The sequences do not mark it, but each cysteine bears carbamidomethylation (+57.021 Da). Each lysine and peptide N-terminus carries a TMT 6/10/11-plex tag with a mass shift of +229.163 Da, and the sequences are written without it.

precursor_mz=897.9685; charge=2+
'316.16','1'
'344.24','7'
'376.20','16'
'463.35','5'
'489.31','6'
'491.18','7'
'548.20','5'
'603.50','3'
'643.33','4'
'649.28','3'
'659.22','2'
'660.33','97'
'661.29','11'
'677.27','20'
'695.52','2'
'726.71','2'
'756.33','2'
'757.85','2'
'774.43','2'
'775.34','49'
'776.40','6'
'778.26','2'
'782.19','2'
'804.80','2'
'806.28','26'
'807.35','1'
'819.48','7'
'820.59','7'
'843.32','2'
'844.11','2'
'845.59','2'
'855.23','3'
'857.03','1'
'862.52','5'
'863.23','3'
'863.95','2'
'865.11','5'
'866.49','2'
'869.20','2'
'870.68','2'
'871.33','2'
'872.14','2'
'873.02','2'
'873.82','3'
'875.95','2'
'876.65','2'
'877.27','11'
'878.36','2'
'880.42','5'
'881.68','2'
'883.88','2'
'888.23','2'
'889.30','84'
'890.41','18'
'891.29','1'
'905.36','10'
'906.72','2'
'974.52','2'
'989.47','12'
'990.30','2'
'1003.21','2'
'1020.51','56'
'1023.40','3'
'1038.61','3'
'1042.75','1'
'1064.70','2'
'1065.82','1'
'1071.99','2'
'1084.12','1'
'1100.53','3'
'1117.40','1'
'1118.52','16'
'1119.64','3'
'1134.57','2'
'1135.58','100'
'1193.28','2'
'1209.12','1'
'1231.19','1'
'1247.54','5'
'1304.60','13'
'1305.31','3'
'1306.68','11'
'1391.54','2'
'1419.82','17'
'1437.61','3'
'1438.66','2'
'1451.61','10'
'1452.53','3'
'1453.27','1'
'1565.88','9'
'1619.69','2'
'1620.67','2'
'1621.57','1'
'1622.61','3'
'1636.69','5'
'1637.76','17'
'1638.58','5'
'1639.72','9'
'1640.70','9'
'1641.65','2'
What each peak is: {"1135.58": "b8", "660.33": "y4", "889.30": "prec-H2O(2+)", "1020.51": "b7", "775.34": "y5", "806.28": "b5", "677.27": "b4", "890.41": "y6", "1118.52": "y8", "376.20": "y1", "1304.60": "y10", "989.47": "y7", "1306.68": "b10", "661.29": "y4+i", "1451.61": "y11", "905.36": "b6", "344.24": "b1", "491.18": "b2", "489.31": "y2", "776.40": "y5+i", "463.35": "a2", "548.20": "b3", "1247.54": "y9", "643.33": "y4-NH3", "649.28": "a4", "1452.53": "y11+i", "1100.53": "y8-H2O", "1119.64": "y8+i", "778.26": "a5", "659.22": "b4-H2O", "990.30": "y7+i", "891.29": "y6+i", "807.35": "b5+i"}
Peptide call: NFGEEVDDGNLK
Match probability: 99%
Modified residues: only the fixed ones
Molecular formula: C72[13C]8H125N17[15N]2O27
Theoretical neutral mass: 1793.9201 Da
Explained intensity: 74%
Cleavages seen: 10 of 11
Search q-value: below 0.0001
Protein's organism: Mus musculus
Residues the ladder does not order: G9-N10

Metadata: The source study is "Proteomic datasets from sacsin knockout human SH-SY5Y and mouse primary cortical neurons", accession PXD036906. Species: Mus musculus. Protease used: trypsin. The fragments were produced by CID. Fragments were measured at unit resolution, so match them within 0.5 m/z.